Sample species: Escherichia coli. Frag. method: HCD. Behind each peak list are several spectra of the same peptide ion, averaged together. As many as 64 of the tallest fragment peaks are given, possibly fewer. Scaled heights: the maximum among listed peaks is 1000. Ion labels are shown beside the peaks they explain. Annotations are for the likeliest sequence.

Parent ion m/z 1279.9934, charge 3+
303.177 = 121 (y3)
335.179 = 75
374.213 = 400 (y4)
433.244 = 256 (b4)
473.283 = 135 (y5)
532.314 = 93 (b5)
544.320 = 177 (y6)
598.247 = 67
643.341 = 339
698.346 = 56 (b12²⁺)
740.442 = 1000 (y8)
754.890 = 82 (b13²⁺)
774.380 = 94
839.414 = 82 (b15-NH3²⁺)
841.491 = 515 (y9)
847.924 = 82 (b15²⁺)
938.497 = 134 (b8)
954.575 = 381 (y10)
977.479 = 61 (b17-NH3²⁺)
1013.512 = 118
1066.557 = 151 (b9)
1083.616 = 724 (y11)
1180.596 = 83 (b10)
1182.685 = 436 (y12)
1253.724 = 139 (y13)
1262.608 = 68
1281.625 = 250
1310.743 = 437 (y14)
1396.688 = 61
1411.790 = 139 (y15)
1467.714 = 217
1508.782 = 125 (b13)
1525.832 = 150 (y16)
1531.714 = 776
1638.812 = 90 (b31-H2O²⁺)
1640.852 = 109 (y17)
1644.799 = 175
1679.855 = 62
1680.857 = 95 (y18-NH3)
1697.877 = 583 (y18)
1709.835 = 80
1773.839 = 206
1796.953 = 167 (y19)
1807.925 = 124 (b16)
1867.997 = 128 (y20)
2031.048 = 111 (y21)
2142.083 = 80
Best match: GYIVVDKYQNTNIEGIYAVGDNTGAVELTPVAVAAGR
Estimated probability: 0.99
Could also be: n/a
Modifications: none | Monoisotopic mass: 3836.9585 Da | Bond coverage: 26 of 36 | Protein: Glutathione reductase (gor, P06715) | Position in protein: 283-319 | Taxon: Escherichia coli